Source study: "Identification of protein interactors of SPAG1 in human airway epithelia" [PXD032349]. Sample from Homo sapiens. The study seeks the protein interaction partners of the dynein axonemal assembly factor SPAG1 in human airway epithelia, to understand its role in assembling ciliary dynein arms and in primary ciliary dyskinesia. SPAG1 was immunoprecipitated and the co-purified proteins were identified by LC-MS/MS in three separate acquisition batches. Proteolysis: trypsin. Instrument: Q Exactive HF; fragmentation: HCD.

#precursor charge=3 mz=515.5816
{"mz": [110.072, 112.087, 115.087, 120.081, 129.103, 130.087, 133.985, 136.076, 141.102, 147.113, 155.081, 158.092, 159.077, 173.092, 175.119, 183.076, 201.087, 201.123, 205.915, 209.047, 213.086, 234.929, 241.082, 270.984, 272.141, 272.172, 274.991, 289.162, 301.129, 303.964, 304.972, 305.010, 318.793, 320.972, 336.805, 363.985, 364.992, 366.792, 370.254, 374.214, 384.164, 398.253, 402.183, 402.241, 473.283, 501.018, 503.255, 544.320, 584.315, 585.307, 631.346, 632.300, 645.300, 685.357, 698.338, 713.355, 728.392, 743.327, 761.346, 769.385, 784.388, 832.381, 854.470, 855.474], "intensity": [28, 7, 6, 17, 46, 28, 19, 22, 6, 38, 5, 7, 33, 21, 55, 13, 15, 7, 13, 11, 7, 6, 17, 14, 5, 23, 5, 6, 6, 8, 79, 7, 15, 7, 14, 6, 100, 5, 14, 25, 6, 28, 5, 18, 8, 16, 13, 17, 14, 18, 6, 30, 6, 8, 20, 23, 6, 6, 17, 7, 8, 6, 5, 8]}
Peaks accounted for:
175.119	y1
374.214	y3
503.255	y4
632.300	y5
761.346	y6
832.381	y7
398.253	b3
584.315	b4
713.355	b5
784.388	b6
158.092	y1-NH3
743.327	y6-H2O
370.254	a3
112.087	immonium R-NH3
Shortlist:
1. RQLE[+57.0215]EAEEEAQR	leaning, 65%
2. [+57.0215]-RQLEEAEEEAQR	doubtful, 20%
The fragments leave the site open.
Protein's organism: Homo sapiens